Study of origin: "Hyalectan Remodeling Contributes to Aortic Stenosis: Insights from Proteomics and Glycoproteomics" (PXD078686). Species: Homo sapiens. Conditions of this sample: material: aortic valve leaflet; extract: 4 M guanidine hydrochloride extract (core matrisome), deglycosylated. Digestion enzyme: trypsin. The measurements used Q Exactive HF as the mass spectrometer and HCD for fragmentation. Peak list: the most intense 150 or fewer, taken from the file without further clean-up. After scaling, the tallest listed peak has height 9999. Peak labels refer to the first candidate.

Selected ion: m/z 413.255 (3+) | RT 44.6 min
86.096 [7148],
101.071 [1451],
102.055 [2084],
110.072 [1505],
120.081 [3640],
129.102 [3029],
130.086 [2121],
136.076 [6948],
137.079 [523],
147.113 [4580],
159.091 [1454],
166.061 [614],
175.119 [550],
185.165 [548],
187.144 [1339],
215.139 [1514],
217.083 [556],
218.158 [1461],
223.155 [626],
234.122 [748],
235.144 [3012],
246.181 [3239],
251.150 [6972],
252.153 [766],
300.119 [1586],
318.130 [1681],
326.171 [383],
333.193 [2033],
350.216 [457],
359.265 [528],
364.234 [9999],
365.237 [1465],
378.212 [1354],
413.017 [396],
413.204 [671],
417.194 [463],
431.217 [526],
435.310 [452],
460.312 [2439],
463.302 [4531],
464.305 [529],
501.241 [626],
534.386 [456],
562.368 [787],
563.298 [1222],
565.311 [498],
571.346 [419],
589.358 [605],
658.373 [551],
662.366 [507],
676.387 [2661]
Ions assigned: 86.096 [imm. L/I]; 102.055 [imm. E]; 110.072 [imm. H]; 129.102 [y1-H2O]; 130.086 [y1-NH3]; 147.113 [y1]; 187.144 [int. TL-CO]; 215.139 [int. TL]; 217.083 [int. SE]; 223.155 [a2]; 246.181 [y2]; 251.150 [b2]; 252.153 [b2 M+1]; 300.119 [int. SET-H2O]; 318.130 [int. SET]; 350.216 [int. HIV]; 359.265 [y3]; 364.234 [b3]; 365.237 [b3 M+1]; 435.310 [a4]; 460.312 [y4]; 463.302 [b4]; 464.305 [b4 M+1]; 562.368 [b5]; 571.346 [y5-H2O]; 589.358 [y5]; 658.373 [y6-H2O]; 676.387 [y6]
Ranking:
1) LHIVVSETLVK	high
Theoretical neutral mass: 1236.7442 Da
Bond coverage: 9 of 10
From protein: Collagen alpha-1(XIV) chain (COL14A1, Q05707)
Position in protein: 1360-1370
Measured neutral mass: 1236.743 Da
Order not shown by the fragments: L1-H2